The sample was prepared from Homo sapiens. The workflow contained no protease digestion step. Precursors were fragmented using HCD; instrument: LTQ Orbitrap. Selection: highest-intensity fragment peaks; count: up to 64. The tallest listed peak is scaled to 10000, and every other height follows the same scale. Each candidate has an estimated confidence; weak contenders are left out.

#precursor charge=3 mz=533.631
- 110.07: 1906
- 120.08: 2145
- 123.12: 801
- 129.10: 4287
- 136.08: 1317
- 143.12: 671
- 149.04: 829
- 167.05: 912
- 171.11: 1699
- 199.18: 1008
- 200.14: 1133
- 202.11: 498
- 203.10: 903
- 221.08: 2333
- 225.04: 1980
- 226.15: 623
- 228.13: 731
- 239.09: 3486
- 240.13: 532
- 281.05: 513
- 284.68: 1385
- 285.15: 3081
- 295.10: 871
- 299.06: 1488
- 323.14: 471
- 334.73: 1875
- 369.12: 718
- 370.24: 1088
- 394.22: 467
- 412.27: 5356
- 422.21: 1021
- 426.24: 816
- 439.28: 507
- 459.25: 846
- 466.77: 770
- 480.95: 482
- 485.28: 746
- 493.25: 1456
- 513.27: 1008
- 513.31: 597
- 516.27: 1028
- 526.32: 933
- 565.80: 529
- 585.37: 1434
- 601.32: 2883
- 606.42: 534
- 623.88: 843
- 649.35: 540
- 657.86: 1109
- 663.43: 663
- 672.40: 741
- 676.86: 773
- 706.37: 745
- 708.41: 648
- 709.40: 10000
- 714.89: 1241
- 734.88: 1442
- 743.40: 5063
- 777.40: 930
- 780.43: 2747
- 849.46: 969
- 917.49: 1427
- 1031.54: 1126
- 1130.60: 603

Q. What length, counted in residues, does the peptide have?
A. 16 residues.

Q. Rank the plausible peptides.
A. IGNIAVNHAPVSPRPG, 0.99

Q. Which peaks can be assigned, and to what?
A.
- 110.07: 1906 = Imm-H
- 120.08: 2145 = none
- 123.12: 801 = none
- 129.10: 4287 = none
- 136.08: 1317 = none
- 143.12: 671 = a(2)
- 149.04: 829 = none
- 167.05: 912 = none
- 171.11: 1699 = b(2)
- 199.18: 1008 = none
- 200.14: 1133 = int(NI-CO)
- 202.11: 498 = none
- 203.10: 903 = none
- 221.08: 2333 = none
- 225.04: 1980 = none
- 226.15: 623 = none
- 228.13: 731 = int(NI)
- 239.09: 3486 = none
- 240.13: 532 = none
- 281.05: 513 = none
- 284.68: 1385 = none
- 285.15: 3081 = b(3)
- 295.10: 871 = none
- 299.06: 1488 = none
- 323.14: 471 = int(NHA)
- 334.73: 1875 = none
- 369.12: 718 = none
- 370.24: 1088 = none
- 394.22: 467 = none
- 412.27: 5356 = none
- 422.21: 1021 = int(AVNH)
- 426.24: 816 = y(4)
- 439.28: 507 = none
- 459.25: 846 = y(9)^2
- 466.77: 770 = none
- 480.95: 482 = none
- 485.28: 746 = none
- 493.25: 1456 = none
- 513.27: 1008 = y(5)
- 513.31: 597 = none
- 516.27: 1028 = y(10)^2
- 526.32: 933 = none
- 565.80: 529 = y(11)^2
- 585.37: 1434 = none
- 601.32: 2883 = y(12)^2
- 606.42: 534 = none
- 623.88: 843 = none
- 649.35: 540 = y(13)-NH3^2
- 657.86: 1109 = y(13)^2
- 663.43: 663 = none
- 672.40: 741 = none
- 676.86: 773 = none
- 706.37: 745 = y(14)-NH3^2
- 708.41: 648 = none
- 709.40: 10000 = y(7)
- 714.89: 1241 = y(14)^2
- 734.88: 1442 = y(15)-NH3^2
- 743.40: 5063 = y(15)^2
- 777.40: 930 = none
- 780.43: 2747 = y(8)
- 849.46: 969 = none
- 917.49: 1427 = y(9)
- 1031.54: 1126 = y(10)
- 1130.60: 603 = y(11)

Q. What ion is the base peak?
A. The signal at m/z 709.40 corresponds to y(7), namely the last 7 residues (PVSPRPG), charge 1+.

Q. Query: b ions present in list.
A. b2 and b3.

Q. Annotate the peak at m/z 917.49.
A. m/z 917.49 = y(9); the last 9 residues (HAPVSPRPG), charge 1+.

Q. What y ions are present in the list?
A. y4, y5, y7, y8, y9, y10, y11, y12, y13, y14 and y15.